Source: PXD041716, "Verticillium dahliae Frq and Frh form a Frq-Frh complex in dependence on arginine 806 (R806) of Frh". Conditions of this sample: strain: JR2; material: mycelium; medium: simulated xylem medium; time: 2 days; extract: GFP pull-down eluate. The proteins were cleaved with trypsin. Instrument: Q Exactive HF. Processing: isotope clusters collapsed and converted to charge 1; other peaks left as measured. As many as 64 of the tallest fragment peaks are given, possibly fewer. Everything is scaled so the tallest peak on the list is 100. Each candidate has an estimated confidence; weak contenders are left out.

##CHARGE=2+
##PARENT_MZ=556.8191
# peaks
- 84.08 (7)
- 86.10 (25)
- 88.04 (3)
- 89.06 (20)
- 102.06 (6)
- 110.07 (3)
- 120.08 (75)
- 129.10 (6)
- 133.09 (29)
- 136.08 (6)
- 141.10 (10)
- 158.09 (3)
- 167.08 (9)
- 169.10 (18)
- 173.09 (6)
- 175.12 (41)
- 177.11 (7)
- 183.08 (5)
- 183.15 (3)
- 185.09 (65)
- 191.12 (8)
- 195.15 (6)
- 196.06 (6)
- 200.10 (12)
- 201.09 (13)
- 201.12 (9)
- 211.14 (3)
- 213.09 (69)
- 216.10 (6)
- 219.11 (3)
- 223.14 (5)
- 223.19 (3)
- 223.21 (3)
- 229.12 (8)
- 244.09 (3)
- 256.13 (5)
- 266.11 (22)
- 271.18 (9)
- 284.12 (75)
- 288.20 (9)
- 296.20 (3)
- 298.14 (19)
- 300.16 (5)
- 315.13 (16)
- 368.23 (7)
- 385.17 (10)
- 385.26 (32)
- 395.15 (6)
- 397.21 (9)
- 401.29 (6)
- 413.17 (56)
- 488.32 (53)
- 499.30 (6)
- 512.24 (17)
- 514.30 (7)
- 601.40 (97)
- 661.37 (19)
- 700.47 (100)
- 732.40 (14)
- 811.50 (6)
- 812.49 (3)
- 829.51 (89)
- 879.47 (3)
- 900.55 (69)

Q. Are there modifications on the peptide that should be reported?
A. No, nothing to report.

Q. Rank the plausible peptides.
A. DPAEVISLLR (secure)

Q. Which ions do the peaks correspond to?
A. immonium L/I (86.10), a1+ (88.04), immonium E (102.06), internal-PA-CO (141.10), y1-NH3+ (158.09), internal-PA (169.10), internal-AE-CO (173.09), y1+ (175.12), internal-AE-H2O (183.08), a2+ (185.09), internal-AE (201.09), internal-IS (201.12), b2+ (213.09), internal-EV (229.12), a3+ (256.13), b3-H2O+ (266.11), y2-NH3+ (271.18), b3+ (284.12), y2+ (288.20), internal-PAE (298.14), internal-AEV (300.16), a4+ (385.17), b4-H2O+ (395.15), internal-PAEV (397.21), y3+ (401.29), b4+ (413.17), y4+ (488.32), y9++ (499.30), b5+ (512.24), y5+ (601.40), y6+ (700.47), y7-H2O+ (811.50), y7-NH3+ (812.49), y7+ (829.51), y8+ (900.55)